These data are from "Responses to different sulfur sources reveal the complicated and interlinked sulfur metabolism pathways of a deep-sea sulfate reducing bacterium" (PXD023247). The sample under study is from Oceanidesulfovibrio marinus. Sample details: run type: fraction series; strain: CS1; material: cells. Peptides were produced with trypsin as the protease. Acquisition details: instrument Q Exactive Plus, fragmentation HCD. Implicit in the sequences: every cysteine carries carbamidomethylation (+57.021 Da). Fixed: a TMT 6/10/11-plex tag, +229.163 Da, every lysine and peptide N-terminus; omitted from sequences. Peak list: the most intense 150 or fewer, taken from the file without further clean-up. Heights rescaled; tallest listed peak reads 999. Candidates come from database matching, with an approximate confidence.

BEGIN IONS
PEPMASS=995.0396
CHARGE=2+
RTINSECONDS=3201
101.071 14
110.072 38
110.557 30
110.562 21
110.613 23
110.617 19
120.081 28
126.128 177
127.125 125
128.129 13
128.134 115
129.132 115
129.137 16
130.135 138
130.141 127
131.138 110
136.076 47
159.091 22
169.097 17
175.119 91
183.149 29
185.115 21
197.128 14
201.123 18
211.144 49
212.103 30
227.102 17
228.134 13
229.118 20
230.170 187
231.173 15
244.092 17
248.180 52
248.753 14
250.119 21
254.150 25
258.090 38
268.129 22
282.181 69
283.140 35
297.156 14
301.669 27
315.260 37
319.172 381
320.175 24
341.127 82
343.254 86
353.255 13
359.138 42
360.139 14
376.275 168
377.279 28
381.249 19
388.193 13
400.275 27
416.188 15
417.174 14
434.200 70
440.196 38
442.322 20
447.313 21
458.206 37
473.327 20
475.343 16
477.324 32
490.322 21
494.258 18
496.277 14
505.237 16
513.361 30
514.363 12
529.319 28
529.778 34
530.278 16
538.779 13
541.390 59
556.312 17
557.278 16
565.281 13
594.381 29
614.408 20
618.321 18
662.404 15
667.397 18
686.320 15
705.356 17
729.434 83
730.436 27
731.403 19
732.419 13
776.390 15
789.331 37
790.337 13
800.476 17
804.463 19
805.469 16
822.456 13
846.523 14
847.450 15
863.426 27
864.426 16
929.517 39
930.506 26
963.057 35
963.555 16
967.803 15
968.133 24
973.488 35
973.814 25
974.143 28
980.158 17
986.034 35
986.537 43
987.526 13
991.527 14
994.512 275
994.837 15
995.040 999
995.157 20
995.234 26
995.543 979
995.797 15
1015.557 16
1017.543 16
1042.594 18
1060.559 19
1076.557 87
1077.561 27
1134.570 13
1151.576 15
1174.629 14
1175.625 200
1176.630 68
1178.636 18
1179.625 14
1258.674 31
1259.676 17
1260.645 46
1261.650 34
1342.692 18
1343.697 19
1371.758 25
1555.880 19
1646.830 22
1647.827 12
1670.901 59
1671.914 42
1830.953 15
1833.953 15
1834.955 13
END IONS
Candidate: LGLTDAEISEILAN[Deamidated]GSR 0.99
Molecular formula: C82[13C]4H146N21[15N]O31; Share of listed intensity explained: 60%; Backbone bonds with an ion: 14 of 16; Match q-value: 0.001; Measured neutral mass: 1988.065 Da; Stretches of unproven order: S9-E10, G15-S16
Interpreted peaks: 995.040 = parent^2; 995.543 = parent^2 isotope; 319.172 = y3; 230.170 = tag ion; 126.128 = reporter; 130.135 = reporter; 130.141 = reporter; 127.125 = reporter; 129.132 = reporter; 128.134 = reporter; 131.138 = reporter; 175.119 = y1; 343.254 = b1; 729.434 = b5; 434.200 = y4; 1670.901 = b14; 1260.645 = y12; 986.537 = parent-18^2 isotope; 1671.914 = b14 isotope; 929.517 = b7; 315.260 = a1; 986.034 = parent-18^2; 1261.650 = y12 isotope; 1258.674 = b10; 513.361 = b3; 400.275 = b2; 730.436 = b5 isotope; 1371.758 = b11; 320.175 = y3 isotope; 1646.830 = y16; 614.408 = b4; 1555.880 = b13; 1060.559 = y10; 731.403 = y7; 618.321 = y6; 1042.594 = b8; 244.092 = internal-AN[Deamidated]G; 1259.676 = b10 isotope; 800.476 = b6; 129.137 = reporter; 505.237 = y5; 416.188 = y4-18; 231.173 = tag ion isotope; 417.174 = y4-17; 128.129 = reporter; 1647.827 = y16 isotope; 514.363 = b3 isotope